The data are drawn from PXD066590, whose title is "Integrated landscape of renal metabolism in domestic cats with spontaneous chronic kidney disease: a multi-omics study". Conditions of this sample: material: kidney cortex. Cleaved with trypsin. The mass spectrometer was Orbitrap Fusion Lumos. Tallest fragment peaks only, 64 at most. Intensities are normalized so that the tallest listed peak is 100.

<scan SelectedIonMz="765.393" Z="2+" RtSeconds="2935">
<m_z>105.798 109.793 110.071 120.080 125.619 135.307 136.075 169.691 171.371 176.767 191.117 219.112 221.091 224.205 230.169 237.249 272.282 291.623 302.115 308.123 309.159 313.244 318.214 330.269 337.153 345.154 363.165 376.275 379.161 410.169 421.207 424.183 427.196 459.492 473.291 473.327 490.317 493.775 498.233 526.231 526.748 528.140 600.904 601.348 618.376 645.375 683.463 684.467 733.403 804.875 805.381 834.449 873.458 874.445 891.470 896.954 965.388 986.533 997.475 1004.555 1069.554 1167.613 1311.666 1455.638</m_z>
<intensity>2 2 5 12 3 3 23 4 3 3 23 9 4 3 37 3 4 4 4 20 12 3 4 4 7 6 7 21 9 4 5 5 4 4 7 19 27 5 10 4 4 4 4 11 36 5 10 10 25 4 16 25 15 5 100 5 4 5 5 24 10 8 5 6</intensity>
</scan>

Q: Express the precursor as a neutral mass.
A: Neutral mass: 1528.771 Da; formula: (m/z − 1.00728) × 2.

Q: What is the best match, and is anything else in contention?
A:
#1 AFSGYLGTDQNK[+229.1629] - firm, 99%

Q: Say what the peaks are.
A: y6 (891.470), whole tag (230.169), y3 (618.376), y2 (490.317), y5 (834.449), y4 (733.403), y7 (1004.555), a2 (191.117), immonium Y (136.075), y1 (376.275), internal SGY (308.123), y6-H2O (873.458), immonium F (120.080), y3-NH3 (601.348), a5 (498.233), b2 (219.112), y8 (1167.613), b4 (363.165), y2-NH3 (473.291), b4-H2O (345.154), y6-NH3 (874.445), internal SGYL (421.207), y10 (1311.666), y7-H2O²⁺ (493.775), b5 (526.231), internal GY (221.091)